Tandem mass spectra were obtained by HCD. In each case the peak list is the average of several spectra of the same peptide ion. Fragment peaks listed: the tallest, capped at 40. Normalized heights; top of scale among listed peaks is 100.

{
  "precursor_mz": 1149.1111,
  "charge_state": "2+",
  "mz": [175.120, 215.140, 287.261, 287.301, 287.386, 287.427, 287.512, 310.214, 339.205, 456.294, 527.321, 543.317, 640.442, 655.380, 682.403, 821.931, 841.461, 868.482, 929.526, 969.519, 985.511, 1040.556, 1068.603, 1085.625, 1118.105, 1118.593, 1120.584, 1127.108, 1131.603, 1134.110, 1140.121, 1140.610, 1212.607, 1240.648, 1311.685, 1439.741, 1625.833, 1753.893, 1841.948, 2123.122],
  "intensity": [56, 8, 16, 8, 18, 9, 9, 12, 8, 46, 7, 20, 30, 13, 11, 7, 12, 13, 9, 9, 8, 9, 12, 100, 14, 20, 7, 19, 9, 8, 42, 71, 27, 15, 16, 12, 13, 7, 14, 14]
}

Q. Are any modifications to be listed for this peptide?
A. No, none to report.

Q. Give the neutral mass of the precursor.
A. 2296.208 Da, which is the difference m/z − 1.00728 multiplied by 2.

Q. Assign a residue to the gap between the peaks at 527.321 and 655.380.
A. The gap comes to 128.059. The residue that fits is glutamine (Q), residue mass 128.059.

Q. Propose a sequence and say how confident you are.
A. ITLAQQWQAGDSIWSRPAIR
Est. probability: 99%

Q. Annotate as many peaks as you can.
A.
1085.625 → y9
1140.610 → parent-NH3++
175.120 → y1
456.294 → y4
1140.121 → parent-H2O++
1212.607 → b11
1311.685 → y12-NH3
1240.648 → y11-NH3
2123.122 → b19
1841.948 → b16
868.482 → y7-NH3
1625.833 → y14-NH3
655.380 → b6
1439.741 → y13-NH3
841.461 → b7
1068.603 → y9-NH3
310.214 → b3-H2O
682.403 → y6-NH3
969.519 → b8
1040.556 → b9
985.511 → y17++
215.140 → b2
1753.893 → y15-NH3
527.321 → b5
821.931 → y14++

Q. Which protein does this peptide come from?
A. Maltoporin (lamB, P02943), residues 370 to 389.